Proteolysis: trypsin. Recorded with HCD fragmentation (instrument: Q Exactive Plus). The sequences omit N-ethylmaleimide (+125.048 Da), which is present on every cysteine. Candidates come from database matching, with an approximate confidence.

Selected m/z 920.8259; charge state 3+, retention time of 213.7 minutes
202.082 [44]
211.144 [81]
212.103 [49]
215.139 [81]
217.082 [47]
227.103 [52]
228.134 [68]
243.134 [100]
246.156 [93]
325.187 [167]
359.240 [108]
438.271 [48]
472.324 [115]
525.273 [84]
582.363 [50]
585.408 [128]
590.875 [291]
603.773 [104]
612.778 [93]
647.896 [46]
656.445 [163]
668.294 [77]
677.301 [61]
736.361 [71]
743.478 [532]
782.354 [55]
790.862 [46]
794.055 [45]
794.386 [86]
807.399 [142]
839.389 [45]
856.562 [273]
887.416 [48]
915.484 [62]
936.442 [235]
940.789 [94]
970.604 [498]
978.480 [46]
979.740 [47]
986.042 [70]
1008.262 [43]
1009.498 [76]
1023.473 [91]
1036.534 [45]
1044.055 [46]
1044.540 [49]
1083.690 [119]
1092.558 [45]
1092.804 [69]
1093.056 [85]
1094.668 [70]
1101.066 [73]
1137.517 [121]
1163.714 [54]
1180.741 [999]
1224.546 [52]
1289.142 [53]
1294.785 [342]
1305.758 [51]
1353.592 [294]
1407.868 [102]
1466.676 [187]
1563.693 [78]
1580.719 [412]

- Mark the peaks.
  {"y2": 246.156, "y3": 359.240, "y4": 472.324, "y5": 585.408, "y6": 656.445, "y7": 743.478, "y8": 856.562, "y9": 970.604, "y10": 1083.690, "y11": 1180.741, "y11++": 590.875, "y12": 1294.785, "y12++": 647.896, "y13": 1407.868, "b6": 736.361, "b7": 807.399, "b8": 936.442, "b9": 1023.473, "b10": 1137.517, "b11": 1224.546, "b11++": 612.778, "b12": 1353.592, "b12++": 677.301, "b13": 1466.676, "b14": 1580.719, "b14++": 790.862, "b15++": 839.389, "b18++": 1009.498, "y11-NH3": 1163.714, "y11-NH3++": 582.363, "b11-H2O++": 603.773, "b12-H2O++": 668.294, "b14-NH3": 1563.693, "b14-NH3++": 782.354, "b16-NH3++": 887.416, "int. SN": 202.082, "int. PL": 211.144, "int. NP": 212.103, "int. EL-CO": 215.139, "int. ES": 217.082, "int. LN": 228.134, "int. EL": 243.134, "int. LNP": 325.187, "int. LNPL": 438.271}

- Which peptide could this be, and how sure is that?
  LRDYSTAESNSELNPLNLSALLLAR
How sure: 0.99

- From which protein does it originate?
  Midasin (Dmel\CG13185, A8DYB0), residues 2678 to 2702; the same sequence is also encoded elsewhere (other genes: 1).